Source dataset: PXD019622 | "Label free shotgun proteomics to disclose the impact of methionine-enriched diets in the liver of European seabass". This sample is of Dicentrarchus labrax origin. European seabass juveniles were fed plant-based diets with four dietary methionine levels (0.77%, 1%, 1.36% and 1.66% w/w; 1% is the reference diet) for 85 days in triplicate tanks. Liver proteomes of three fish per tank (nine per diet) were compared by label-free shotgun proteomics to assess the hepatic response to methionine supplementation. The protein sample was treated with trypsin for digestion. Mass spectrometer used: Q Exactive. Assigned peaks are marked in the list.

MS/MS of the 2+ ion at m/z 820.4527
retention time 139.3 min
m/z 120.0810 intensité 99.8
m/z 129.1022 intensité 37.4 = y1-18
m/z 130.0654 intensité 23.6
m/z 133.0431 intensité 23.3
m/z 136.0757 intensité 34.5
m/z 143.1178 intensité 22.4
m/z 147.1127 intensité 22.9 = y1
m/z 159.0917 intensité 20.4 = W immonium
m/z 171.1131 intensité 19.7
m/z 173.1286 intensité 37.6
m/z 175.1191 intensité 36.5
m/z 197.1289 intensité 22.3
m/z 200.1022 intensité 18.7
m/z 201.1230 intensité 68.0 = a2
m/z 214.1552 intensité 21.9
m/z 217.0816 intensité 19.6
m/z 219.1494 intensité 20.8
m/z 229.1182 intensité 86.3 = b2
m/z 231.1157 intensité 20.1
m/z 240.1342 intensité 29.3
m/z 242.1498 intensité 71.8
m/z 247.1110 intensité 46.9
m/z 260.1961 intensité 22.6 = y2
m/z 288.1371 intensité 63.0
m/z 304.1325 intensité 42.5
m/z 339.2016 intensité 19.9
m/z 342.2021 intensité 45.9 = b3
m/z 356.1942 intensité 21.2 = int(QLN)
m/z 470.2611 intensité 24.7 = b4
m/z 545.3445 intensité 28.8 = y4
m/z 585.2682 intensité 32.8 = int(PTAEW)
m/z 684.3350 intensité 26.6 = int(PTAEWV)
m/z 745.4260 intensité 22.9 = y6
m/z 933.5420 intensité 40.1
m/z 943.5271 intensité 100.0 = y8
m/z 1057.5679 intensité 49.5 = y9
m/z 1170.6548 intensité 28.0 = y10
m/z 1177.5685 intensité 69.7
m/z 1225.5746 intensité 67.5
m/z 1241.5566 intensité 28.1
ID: DLIQLNPTAEWVIK (confidence 99%)
Formula: C76H122N18O22; Monoisotopic mass: 1638.8981 Da; Error: -4.4 ppm; Bond coverage: 9 of 13; Measured neutral mass: 1638.891 Da; Residues the ladder does not order: D1-L2, P7-T8, A9-E10, W11-V12